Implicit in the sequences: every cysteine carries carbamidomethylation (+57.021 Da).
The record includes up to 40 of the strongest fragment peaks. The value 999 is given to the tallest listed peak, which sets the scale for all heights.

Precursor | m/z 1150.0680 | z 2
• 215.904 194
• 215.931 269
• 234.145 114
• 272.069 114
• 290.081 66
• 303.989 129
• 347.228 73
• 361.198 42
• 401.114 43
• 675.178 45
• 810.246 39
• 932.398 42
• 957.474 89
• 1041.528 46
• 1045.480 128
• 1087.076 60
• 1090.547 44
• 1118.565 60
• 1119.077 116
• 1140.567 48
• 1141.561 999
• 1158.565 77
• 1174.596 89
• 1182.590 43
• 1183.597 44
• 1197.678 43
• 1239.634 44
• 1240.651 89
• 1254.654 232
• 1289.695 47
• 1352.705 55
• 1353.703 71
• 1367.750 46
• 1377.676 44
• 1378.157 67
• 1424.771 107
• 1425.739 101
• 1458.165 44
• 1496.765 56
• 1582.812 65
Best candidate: VEGSSQESAGLIPSPELQEWR, 0.90
Elemental formula: C99H155N27O36; Mass error: +3.8 ppm; Matched intensity: 45%; Backbone bonds with an ion: 7 of 20; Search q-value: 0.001; Protein's organism: Bos taurus; Precursor neutral mass: 2298.121 Da; Order not fixed by the main ion series: V1-E7, S8-A9, P13-S14, P15-E19, W20-R21
Ions assigned: 361.198 -> y2 | 932.398 -> b10 | 957.474 -> y7 | 1045.480 -> b11 | 1140.567 -> b12-H2O | 1141.561 -> y9 | 1158.565 -> b12 | 1254.654 -> y10 | 1367.750 -> y11 | 1424.771 -> y12 | 1582.812 -> y14

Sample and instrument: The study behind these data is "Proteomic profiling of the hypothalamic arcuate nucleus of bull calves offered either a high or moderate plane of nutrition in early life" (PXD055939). Biological source: Bos taurus. Experimental condition: material: hypothalamic arcuate nucleus. The protease here was trypsin. Instrument used: Q Exactive HF. Fragmentation used: HCD.